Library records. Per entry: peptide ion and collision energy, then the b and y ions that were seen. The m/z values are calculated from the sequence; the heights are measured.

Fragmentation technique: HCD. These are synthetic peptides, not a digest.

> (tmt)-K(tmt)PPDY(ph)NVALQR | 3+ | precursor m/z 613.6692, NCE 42
175.119[76] [y1],294.218[85] [b1 2+],303.178[17] [y2],342.744[14] [b2 2+],391.270[1] [b3 2+]
416.262[17] [y3],448.784[100] [b4 2+],487.299[32] [y4],570.299[7] [b5 2+],578.263[18] [y9 2+]
586.367[11] [y5],587.428[47] [b1],626.790[22] [y10 2+],627.320[57] [b6 2+],676.854[21] [b7 2+]
700.410[8] [y6],712.373[15] [b8 2+],768.915[2] [b9 2+],832.944[2] [b10 2+],896.561[1] [b4]
943.440[20] [y7],1058.467[10] [y8],1155.519[14] [y9],1252.572[33] [y10]

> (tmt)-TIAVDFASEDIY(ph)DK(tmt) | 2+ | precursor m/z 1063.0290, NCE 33
331.218[23] [b1],376.276[100] [y1],444.302[30] [b2],491.303[8] [y2],515.339[30] [b3]
614.407[20] [b4],729.434[56] [b5],734.332[12] [y3],847.416[22] [y4],876.503[9] [b6]
947.540[16] [b7],962.443[14] [y5],1163.615[6] [b9],1178.518[13] [y7],1249.555[7] [y8]
1278.641[12] [b10],1396.624[23] [y9],1511.650[16] [y10],1681.756[8] [y12],1749.782[9] [b13]

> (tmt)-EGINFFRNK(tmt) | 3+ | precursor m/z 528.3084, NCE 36
245.663[1] [y2 2+],323.714[4] [y3 2+],359.213[21] [b1],376.276[37] [y1],397.248[8] [y4 2+]
416.234[29] [b2],470.782[8] [y5 2+],490.319[75] [y2],529.318[41] [b3],547.303[26] [b7 2+]
584.345[4] [y7 2+],604.325[13] [b8 2+],612.856[61] [y8 2+],643.361[100] [b4],646.420[3] [y3]
790.430[50] [b5],793.488[3] [y4],937.498[12] [b6],940.557[1] [y5],1054.599[4] [y6]
1207.642[1] [b8],1224.705[1] [y8]

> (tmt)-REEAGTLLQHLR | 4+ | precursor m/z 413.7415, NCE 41
175.119[100] [y1],193.639[6] [b1 2+],213.135[18] [y3 2+],258.161[10] [b2 2+],288.203[63] [y2]
322.682[44] [b3 2+],358.200[16] [b4 2+],386.271[7] [b1],386.711[74] [b5 2+],425.262[68] [y3]
437.235[85] [b6 2+],493.282[6] [b11 3+],493.777[22] [b7 2+],515.314[4] [b2],550.319[3] [b8 2+]
553.320[44] [y4],614.348[2] [b9 2+],644.357[7] [b3],666.405[14] [y5],715.394[4] [b4]
772.415[21] [b5],779.489[1] [y6],873.463[30] [b6],986.547[8] [b7]

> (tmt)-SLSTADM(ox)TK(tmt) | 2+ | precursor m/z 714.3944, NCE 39
317.202[81] [b1],376.276[100] [y1],430.286[55] [b2],477.323[33] [y2],517.318[42] [b3]
618.366[31] [b4],624.359[17] [y3],689.403[24] [b5],739.386[3] [y4],804.430[98] [b6]
810.423[3] [y5],911.471[4] [y6],951.465[3] [b7],998.503[5] [y7]

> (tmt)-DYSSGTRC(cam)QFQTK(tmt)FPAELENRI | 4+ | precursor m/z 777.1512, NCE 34
132.102[5] [y1],288.203[5] [y2],345.197[57] [b1],402.246[90] [y3],471.256[5] [y8 2+]
498.751[29] [b7 2+],508.260[14] [b2],531.289[19] [y4],578.766[10] [b8 2+],595.292[14] [b3]
642.796[14] [b9 2+],644.373[33] [y5],673.344[71] [b13 3+],682.325[14] [b4],716.330[10] [b10 2+]
722.367[100] [b14 3+],739.346[19] [b5],754.717[5] [b15 3+],773.415[48] [y6],773.943[19] [y11 2+]
778.396[43] [b16 3+],780.359[14] [b11 2+],821.411[90] [b17 3+],840.394[19] [b6],844.452[14] [y7]
859.105[29] [b18 3+],902.120[57] [b19 3+],911.507[19] [y13 2+],921.136[19] [y21 3+],940.134[24] [b20 3+]
941.505[86] [y8],1055.551[14] [y15 2+],1088.573[19] [y9]